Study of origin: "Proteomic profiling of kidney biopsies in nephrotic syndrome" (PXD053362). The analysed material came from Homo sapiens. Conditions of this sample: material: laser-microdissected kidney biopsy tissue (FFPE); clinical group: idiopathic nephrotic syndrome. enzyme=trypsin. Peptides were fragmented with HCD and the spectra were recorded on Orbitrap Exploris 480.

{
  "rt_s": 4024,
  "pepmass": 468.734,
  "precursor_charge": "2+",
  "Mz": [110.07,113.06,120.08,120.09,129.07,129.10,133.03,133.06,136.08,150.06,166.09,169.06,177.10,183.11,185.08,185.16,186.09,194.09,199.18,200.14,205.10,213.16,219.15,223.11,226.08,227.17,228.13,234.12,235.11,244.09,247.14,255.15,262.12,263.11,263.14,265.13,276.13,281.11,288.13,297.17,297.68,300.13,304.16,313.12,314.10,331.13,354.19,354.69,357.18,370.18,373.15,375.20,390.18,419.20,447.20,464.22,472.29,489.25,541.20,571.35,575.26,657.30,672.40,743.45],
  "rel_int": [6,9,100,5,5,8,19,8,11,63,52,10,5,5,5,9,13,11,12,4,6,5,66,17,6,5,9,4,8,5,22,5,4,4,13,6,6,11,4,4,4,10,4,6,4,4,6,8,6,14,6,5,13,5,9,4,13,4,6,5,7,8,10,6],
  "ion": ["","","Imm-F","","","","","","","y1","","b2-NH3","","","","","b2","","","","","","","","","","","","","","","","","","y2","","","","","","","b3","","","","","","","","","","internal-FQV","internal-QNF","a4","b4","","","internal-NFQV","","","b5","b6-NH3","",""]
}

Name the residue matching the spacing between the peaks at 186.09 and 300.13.
The difference is 114.04, which corresponds to asparagine (N), residue mass 114.04.

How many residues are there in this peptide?
Its length is 8 residues.

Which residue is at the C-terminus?
Methionine, written M.

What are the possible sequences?
GQNFQVLM
How sure: 0.99
Close rivals: nothing close

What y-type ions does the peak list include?
y1 and y2.